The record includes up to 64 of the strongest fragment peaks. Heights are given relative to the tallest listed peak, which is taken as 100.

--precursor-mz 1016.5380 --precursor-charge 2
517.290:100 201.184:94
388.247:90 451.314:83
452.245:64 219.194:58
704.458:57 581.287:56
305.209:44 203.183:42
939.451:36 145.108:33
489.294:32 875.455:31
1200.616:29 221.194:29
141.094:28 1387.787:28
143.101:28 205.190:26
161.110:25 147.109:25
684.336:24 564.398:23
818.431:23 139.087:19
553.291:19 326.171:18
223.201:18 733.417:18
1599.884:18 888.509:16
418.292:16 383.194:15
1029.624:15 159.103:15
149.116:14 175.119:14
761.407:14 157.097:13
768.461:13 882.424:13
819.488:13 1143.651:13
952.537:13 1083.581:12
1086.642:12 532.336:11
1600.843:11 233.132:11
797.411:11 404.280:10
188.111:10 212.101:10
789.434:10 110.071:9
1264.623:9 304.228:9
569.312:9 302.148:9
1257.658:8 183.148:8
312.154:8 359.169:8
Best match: [iTRAQ8plex]-M[Oxidation]EPFGGPLDGM[Oxidation]LK[iTRAQ8plex]
Assignment confidence: 99%
Next best: n/a
Mods: an iTRAQ 8-plex tag on the N-terminus, oxidation on M1, oxidation on M11 and an iTRAQ 8-plex tag on K13 | Bonds covered: 7 of 12 | Taxon: Phaeodactylum tricornutum | Precursor neutral mass: 2031.061 Da | Residues whose order the peaks leave open: P3-G5, P7-D9, G10-M11
Fragment ions:
ion	m/z
b2-CH4SO	517.290
y1	451.314
b1	452.245
y4-CH4SO	704.458
b2	581.287
tag ion	305.209
b6	939.451
b6-CH4SO	875.455
b9-CH4SO	1200.616
y11-CH4SO	1387.787
y2	564.398
b5-CH4SO	818.431
a2	553.291
y7-CH4SO	1029.624
b4-CH4SO	761.407
y4	768.461
b5	882.424
y5-CH4SO	819.488
y8-CH4SO	1086.642
b9	1264.623

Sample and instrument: Material from Phaeodactylum tricornutum was analysed. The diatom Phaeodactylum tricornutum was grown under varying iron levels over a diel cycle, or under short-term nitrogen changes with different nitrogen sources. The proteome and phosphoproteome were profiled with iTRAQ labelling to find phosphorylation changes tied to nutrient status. The sample: material: cells. The digesting enzyme was trypsin. MS used: LTQ Orbitrap Velos.